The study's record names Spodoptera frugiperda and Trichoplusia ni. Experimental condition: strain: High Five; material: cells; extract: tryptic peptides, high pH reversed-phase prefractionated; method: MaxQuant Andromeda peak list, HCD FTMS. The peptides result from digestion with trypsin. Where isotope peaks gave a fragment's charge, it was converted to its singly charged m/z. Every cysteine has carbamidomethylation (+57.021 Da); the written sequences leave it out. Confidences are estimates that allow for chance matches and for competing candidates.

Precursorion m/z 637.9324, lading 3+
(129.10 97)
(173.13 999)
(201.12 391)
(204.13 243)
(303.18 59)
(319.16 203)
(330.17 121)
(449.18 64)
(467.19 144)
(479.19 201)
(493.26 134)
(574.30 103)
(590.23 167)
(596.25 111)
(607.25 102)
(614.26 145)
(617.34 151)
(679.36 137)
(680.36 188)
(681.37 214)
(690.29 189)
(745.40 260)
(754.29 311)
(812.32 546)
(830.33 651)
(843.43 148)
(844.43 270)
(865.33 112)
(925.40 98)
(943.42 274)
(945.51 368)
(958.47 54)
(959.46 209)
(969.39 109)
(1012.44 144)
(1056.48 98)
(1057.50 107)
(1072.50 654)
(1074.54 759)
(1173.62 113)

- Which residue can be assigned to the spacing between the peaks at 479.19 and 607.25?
  The interval measures 128.06 and matches glutamine (Q), residue mass 128.06.

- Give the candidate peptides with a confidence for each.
  EAEHFTDLSQM[+15.9949]QCN[+0.9840]GK
Estimated probability: 99%
Other contenders: n/a

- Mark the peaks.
  129.10: y1-H2O
204.13: y2
319.16: y3
330.17: int(TDL)
449.18: b4-H2O
467.19: b4
479.19: y4
590.23: y5-NH3
596.25: b5-H2O
607.25: y5
614.26: b5
690.29: y6-CH4SO
754.29: y6
812.32: b7-H2O
830.33: b7
865.33: y7-NH3
925.40: b8-H2O
943.42: b8
969.39: y8
1012.44: b9-H2O

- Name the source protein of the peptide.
  protein O-GlcNAc transferase (LOC113498372, A0A7E5W1N0, Trichoplusia ni), residues 633 to 648.